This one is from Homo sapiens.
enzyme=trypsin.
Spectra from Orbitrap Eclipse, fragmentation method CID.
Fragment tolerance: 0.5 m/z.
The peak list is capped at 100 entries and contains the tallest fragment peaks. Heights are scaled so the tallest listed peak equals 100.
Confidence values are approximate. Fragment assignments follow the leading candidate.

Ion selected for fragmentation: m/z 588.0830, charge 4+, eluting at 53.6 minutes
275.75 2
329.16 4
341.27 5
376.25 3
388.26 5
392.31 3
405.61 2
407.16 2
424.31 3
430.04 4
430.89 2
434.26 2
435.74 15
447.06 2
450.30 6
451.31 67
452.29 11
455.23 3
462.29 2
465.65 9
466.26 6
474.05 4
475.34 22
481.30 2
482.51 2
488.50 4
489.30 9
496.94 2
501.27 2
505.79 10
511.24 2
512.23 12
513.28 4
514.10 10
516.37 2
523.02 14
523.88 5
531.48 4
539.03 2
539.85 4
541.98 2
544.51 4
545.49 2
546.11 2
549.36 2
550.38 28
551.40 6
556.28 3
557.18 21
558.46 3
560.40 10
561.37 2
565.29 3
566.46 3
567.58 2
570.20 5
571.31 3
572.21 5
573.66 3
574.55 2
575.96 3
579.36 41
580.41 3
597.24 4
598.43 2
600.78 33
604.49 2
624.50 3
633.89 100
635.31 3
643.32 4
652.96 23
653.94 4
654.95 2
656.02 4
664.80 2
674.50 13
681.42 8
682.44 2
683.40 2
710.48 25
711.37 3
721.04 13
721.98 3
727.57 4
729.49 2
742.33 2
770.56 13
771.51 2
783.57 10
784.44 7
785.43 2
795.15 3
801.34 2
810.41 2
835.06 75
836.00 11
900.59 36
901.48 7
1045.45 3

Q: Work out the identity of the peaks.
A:
mz,ion
451.31,y(1)
550.38,y(2)
681.42,y(3)
810.41,y(4)
579.36,b(9)(2+)
721.04,b(12)(2+)
770.56,b(13)(2+)
835.06,b(14)(2+)
900.59,b(15)(2+)
674.50,b(3)-NH3 or y(10)(2+)
452.29,y(1) 13C
551.40,y(2) 13C
682.44,y(3) 13C

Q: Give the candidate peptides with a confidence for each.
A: [TMTpro]-RTEGVGPGVPGEVEMVK[TMTpro] (prob. 99%)

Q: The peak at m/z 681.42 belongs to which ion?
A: m/z 681.42 is y(3): the last 3 residues (MVK), charge 1+.

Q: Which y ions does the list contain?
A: y1, y2, y3 and y4.

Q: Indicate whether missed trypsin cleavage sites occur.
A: Total missed: 1 (after R1).